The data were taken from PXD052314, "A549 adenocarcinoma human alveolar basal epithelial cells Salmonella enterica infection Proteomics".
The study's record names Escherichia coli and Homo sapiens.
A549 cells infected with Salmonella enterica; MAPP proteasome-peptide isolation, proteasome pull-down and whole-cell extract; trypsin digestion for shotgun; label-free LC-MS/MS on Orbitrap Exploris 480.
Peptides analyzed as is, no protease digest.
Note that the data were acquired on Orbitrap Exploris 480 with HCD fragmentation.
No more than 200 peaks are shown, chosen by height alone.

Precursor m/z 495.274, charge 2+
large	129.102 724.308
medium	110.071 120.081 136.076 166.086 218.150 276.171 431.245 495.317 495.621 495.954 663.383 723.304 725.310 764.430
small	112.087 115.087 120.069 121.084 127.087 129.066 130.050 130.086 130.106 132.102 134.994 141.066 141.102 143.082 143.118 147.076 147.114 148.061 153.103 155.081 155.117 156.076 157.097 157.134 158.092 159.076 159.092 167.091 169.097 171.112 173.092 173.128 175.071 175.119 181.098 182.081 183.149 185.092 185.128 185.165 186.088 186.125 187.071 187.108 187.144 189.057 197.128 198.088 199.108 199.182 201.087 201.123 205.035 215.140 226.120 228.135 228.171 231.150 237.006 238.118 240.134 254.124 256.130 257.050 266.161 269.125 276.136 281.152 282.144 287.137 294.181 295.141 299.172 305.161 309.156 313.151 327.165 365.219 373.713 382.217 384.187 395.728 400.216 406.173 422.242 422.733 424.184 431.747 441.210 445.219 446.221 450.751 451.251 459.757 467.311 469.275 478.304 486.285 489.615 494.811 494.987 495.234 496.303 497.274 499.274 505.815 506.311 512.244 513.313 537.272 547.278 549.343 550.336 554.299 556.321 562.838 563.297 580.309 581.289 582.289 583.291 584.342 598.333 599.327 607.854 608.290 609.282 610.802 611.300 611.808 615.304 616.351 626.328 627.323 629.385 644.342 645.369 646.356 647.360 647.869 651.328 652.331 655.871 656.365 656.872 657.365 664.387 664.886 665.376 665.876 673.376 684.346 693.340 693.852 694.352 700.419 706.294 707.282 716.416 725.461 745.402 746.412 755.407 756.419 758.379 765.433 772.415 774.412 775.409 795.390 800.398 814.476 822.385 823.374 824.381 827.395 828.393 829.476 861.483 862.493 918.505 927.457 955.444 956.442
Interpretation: AGPTNAIFKA (confidence 99%)
Formula: C45H72N12O13; Backbone bonds with an ion: 9 of 9; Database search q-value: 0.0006; Protein: Poly(rC)-binding protein 2 (PCBP2, Q15366); Measured neutral mass: 988.533 Da; Residues whose order the peaks leave open: none
Fragment annotation:
  120.08 F immonium
  431.25 y8²⁺
  764.43 y7
  218.15 y2
  663.38 y6
  365.22 y3
  431.75 y8²⁺ isotope
  861.48 y8
  384.19 int. PTNA
  478.30 y4
  549.34 y5
  129.07 b2
  201.12 y2-NH3
  497.27 int. PTNAI
  765.43 y7 isotope
  121.08 F immonium isotope
  664.39 y6 isotope
  644.34 int. PTNAIF
  299.17 a4
  918.51 y9
  450.75 b9²⁺
  313.15 int. PTN
  459.76 y9²⁺
  424.18 b5-NH3
  256.13 int. GPT
  451.25 b9²⁺ isotope
  646.36 y6-NH3
  862.49 y8 isotope
  287.14 int. TNA
  226.12 b3
  746.41 y7-H2O
  647.36 y6-NH3 isotope
  309.16 b4-H2O
  422.73 y8-NH3²⁺
  373.71 y7-H2O²⁺
  269.13 int. TNA-H2O
  422.24 y8-H2O²⁺
  295.14 int. PTN-H2O
  238.12 int. GPT-H2O
  512.24 b6
  441.21 b5
  327.17 b4